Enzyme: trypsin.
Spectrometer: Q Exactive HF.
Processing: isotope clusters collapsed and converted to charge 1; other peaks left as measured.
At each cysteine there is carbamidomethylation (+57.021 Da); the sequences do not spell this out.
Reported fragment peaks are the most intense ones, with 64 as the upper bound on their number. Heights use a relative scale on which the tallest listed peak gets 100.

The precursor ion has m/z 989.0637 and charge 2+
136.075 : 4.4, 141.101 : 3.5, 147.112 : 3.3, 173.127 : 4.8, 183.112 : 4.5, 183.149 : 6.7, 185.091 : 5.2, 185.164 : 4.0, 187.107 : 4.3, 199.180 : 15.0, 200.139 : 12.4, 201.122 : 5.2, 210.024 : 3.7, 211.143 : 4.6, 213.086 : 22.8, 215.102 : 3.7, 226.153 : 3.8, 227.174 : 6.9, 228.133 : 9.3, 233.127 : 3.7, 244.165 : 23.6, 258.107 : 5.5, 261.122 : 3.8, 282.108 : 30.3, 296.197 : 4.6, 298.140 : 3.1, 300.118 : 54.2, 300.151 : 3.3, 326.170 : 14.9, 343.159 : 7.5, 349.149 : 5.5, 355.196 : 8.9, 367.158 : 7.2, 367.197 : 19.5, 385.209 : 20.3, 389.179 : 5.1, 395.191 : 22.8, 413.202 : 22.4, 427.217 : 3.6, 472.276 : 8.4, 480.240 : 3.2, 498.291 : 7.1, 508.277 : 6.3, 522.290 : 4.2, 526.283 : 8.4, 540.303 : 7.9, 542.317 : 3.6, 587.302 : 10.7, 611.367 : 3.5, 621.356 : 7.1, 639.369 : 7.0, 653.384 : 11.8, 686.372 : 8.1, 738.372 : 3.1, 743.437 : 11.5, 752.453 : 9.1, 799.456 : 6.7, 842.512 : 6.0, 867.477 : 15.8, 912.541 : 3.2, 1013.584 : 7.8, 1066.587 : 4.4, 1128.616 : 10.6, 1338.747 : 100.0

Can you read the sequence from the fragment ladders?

With m/z 989.0637 and charge 2+, the precursor has a neutral mass of 1976.113 Da.

y series, read from the C-terminus, starting from water plus a proton (19.018):
y1 147.112: +128.094 = K
y2 244.165: +97.053 = P
y4 472.276: +228.111 = a gap that fits D + L/I, or E + V, or M + P (order open)
y5 587.302: +115.026 = D
y6 686.372: +99.070 = V
y7 799.456: +113.084 = L/I
y8 912.541: +113.085 = L/I
y9 1013.584: +101.043 = T
y10 1128.616: +115.032 = D
y12 1338.747: +210.131 = a gap that fits L/I + P (order open)
Subtracting the last y ion from MH+: 638.37 = residues not identified by this step

Reading the b ions from the N-terminus, with a proton (1.007) as the start:
b2 227.174: +226.167 = a gap consistent with L/I + L/I
b 526.283: +299.109 = residues not identified by this step
b 639.369: +113.086 = L/I

So far the sequence reads [gap 226.167][gap 299.109]L[gap 210.131]DTLLVD[gap 228.111]PK, with masses in place of the unread parts. I and L are not distinguished.

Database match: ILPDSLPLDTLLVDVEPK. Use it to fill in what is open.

The gap of 226.167 is IL, calculated 226.168.
The gap of 299.109 is PDS, calculated 299.112.
The gap of 210.131 is PL, calculated 210.137.
The gap of 228.111 is VE, calculated 228.111.
Total: 1976.108 Da calculated, 1976.113 Da from the precursor.

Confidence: firm
Peaks accounted for: {"y12": 1338.747, "int(PDS)": 300.118, "int(PDS-H2O)": 282.108, "y2": 244.165, "int(LPDS)": 413.202, "a2": 199.180, "int(LPD)": 326.170, "int(PLDTLL)": 653.384, "y5": 587.302, "y10": 1128.616, "y3-H2O": 355.196, "b5": 526.283, "y4": 472.276, "y6": 686.372, "int(PLDTL)": 540.303, "y9": 1013.584, "y11^2+": 621.356, "y9-H2O^2+": 498.291, "b6": 639.369, "b2": 227.174, "y7": 799.456, "b5-H2O": 508.277, "y2-H2O": 226.153, "int(PLDT)": 427.217, "y1": 147.112, "y8": 912.541}